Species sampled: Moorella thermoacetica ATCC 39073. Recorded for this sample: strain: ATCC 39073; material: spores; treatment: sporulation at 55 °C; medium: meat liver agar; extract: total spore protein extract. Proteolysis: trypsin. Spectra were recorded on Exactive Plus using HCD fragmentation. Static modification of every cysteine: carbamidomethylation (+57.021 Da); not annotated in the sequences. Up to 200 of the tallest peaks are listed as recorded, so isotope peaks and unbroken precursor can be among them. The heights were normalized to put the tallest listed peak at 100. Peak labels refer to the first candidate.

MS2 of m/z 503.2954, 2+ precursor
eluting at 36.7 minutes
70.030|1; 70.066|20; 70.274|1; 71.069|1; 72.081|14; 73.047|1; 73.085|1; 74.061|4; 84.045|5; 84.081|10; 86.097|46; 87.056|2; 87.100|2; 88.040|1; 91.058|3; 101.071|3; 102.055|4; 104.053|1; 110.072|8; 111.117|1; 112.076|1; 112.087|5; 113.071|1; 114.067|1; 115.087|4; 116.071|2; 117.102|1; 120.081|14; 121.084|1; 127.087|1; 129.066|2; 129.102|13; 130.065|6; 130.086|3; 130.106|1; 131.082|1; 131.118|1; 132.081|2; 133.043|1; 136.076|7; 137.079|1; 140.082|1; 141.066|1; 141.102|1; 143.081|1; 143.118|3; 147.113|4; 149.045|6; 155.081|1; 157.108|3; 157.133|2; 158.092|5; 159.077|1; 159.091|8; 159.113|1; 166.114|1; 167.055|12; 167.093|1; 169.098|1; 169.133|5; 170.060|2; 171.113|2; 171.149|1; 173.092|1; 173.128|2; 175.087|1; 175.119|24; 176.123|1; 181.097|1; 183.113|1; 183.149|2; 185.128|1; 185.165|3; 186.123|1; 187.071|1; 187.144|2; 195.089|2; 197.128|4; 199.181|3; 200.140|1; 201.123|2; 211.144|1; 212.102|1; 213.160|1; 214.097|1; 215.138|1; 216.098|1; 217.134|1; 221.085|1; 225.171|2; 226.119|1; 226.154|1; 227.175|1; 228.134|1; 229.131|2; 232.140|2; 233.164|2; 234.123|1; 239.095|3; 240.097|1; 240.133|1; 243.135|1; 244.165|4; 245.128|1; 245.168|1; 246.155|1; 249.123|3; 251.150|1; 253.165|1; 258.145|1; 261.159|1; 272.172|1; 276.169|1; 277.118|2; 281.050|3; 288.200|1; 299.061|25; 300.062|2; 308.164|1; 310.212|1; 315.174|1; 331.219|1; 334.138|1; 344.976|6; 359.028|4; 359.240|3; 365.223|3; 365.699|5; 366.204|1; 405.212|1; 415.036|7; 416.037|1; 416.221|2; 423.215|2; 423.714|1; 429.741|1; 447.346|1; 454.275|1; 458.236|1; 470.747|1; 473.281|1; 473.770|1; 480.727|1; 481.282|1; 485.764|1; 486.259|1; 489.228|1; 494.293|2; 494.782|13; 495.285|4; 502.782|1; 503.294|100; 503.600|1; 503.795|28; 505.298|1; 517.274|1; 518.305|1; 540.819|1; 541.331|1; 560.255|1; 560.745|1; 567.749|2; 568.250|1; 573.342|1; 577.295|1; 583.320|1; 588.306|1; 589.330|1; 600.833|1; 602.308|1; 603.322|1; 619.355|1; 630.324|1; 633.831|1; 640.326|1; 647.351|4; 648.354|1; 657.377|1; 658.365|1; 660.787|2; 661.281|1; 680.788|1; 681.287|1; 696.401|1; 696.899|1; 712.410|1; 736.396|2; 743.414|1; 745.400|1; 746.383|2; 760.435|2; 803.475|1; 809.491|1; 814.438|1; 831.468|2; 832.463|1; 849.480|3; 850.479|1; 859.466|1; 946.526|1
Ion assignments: Imm-T at 74.06, Imm-E-H2O at 84.05, Imm-L/I at 86.10, Imm-L/I isotope at 87.10, Imm-E at 102.06, Imm-R-NH3 at 112.09, Imm-F at 120.08, Imm-F isotope at 121.08, y1-H2O at 157.11, y1-NH3 at 158.09, y1 at 175.12, y1 isotope at 176.12, y2-NH3 at 229.13, y2 at 246.16, b2-NH3 at 253.17, b5-H2O++ at 315.17, y3 at 359.24, precursor-H2O++ at 494.29, precursor-NH3++ at 494.78, precursor-NH3++ isotope at 495.29, precursor++ at 503.29, precursor++ isotope at 503.80, b4 at 518.31, y5 at 589.33, a5 at 619.36, b5-NH3 at 630.32, b5 at 647.35, b5 isotope at 648.35, y6 at 736.40, b6-NH3 at 743.41, b6 at 760.44, a7 at 803.48, b7-NH3 at 814.44, b7 at 831.47, y7 at 849.48, y7 isotope at 850.48
Match: RLFTELAR
Conf.: near certain
Molecular formula: C45H76N14O12
Intensity explained: 46%
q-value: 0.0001
Order taken from the database: none